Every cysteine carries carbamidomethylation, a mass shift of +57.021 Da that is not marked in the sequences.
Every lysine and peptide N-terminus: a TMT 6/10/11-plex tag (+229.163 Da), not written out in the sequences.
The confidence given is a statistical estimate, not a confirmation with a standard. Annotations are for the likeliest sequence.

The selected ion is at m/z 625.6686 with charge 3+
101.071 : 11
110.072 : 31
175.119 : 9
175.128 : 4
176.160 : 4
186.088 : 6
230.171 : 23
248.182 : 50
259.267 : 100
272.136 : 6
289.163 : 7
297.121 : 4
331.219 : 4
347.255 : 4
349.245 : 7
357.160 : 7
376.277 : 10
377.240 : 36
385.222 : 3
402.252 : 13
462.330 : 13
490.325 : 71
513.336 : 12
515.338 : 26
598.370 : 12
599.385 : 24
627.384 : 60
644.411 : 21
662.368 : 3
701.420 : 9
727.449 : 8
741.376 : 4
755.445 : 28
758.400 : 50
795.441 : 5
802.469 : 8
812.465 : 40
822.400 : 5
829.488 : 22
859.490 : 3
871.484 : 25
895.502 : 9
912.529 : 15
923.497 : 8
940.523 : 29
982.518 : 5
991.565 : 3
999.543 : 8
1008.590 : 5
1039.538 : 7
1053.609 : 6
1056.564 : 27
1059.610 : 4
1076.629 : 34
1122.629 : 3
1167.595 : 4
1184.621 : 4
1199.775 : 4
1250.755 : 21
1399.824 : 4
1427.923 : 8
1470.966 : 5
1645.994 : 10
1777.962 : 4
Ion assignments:
101.071 imm Q
110.072 imm H
175.119 y1
186.088 QG internal
230.171 intact tag
272.136 y2-NH3
289.163 y2
349.245 a1
377.240 b1
385.222 y3-NH3
402.252 y3
462.330 a2
490.325 b2
598.370 y5-CH4SO
599.385 a3
627.384 b3
662.368 y5
727.449 a4
741.376 y12-NH3++
755.445 b4
758.400 y6-CH4SO
795.441 b5-NH3
812.465 b5
822.400 y6
871.484 y7-CH4SO
912.529 a6
923.497 b6-NH3
940.523 b6
999.543 y8-CH4SO
1053.609 b7
1056.564 y9-CH4SO
1184.621 y10-CH4SO
Candidates:
* FIHQGQICM[+15.9949]IINR | 0.99
Formula: C79[13C]4H136N23[15N]O21S2
Error: -1.0 ppm
Matched intensity: 59%
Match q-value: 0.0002
Protein: Putative aldehyde dehydrogenase AldY (aldY, P94358)
Residues: 280-292
Measured neutral mass: 1873.984 Da

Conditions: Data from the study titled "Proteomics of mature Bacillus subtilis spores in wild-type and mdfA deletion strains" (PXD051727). Species sampled: Bacillus subtilis PY79. Sample details: strain: PY79; material: mature spores; extract: high pH reversed-phase peptide fraction; fraction: 8. The protein sample was treated with trypsin for digestion. Note that the instrument was Orbitrap Fusion.